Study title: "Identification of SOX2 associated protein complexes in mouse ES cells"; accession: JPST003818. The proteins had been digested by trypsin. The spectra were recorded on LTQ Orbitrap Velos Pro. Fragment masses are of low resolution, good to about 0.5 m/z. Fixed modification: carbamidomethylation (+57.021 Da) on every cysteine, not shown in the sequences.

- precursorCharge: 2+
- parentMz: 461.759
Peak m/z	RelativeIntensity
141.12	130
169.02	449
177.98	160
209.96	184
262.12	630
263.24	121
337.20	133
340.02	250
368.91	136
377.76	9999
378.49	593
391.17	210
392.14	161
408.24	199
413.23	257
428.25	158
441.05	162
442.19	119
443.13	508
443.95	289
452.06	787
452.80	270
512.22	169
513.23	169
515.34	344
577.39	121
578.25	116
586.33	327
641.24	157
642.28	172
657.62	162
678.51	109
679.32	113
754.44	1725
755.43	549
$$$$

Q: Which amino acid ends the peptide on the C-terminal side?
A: R = arginine.

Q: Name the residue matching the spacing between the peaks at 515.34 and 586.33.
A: gap=70.99; residue=alanine (A); residue mass=71.04

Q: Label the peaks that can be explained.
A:
515.34  y5
586.33  y6
754.44  y8
377.76  y8^2
413.23  y9^2
169.02  b2
408.24  b5
391.17  b5-NH3
452.80  prec-H2O^2
755.43  y8 isotope

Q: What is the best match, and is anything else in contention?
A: PAPAASPGVR
Reliability: 0.99
Runners-up: none close

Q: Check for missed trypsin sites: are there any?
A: No site was missed.